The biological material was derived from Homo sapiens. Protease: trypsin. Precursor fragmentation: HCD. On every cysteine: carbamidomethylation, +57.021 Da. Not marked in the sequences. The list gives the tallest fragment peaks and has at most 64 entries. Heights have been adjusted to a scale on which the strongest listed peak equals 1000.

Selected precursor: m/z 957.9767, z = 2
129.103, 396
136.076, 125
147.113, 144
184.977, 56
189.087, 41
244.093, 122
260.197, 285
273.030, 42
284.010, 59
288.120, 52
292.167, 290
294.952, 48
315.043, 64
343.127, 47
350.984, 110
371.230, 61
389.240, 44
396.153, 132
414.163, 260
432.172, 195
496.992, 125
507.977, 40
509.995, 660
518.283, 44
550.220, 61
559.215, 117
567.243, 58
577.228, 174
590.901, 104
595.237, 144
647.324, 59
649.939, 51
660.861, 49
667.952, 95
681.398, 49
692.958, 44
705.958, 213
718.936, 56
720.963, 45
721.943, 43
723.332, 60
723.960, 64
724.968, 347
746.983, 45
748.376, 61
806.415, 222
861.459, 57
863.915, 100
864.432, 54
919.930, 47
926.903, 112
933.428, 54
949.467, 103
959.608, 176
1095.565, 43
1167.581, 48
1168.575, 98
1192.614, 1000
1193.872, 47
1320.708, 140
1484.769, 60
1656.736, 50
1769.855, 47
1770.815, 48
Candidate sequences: {"STDGAYKPSFLTEQ(deam)ELK": "firm"}
Calculated monoisotopic mass: 1913.9258 Da
Precursor error: +6.8 ppm
Share of listed intensity explained: 54%
From protein: Aryl hydrocarbon receptor nuclear translocator 2 (ARNT2, Q9HBZ2)
Position in protein: 123-139
Assignments: 129.103 = y_1-H2O | 136.076 = imm. Y | 147.113 = y_1 | 189.087 = b_2 | 244.093 = DGA internal | 260.197 = y_2 | 292.167 = YK internal | 343.127 = b_4-H2O | 371.230 = y_3-H2O | 389.240 = y_3 | 414.163 = b_5-H2O | 432.172 = b_5 | 518.283 = y_4 | 567.243 = a_6 | 577.228 = b_6-H2O | 595.237 = b_6 | 647.324 = y_5 | 660.861 = y_11^2 | 723.332 = b_7 | 748.376 = y_6 | 806.415 = y_14^2 | 861.459 = y_7 | 949.467 = prec-NH3^2 | 1095.565 = y_9 | 1167.581 = b_11 | 1192.614 = y_10 | 1320.708 = y_11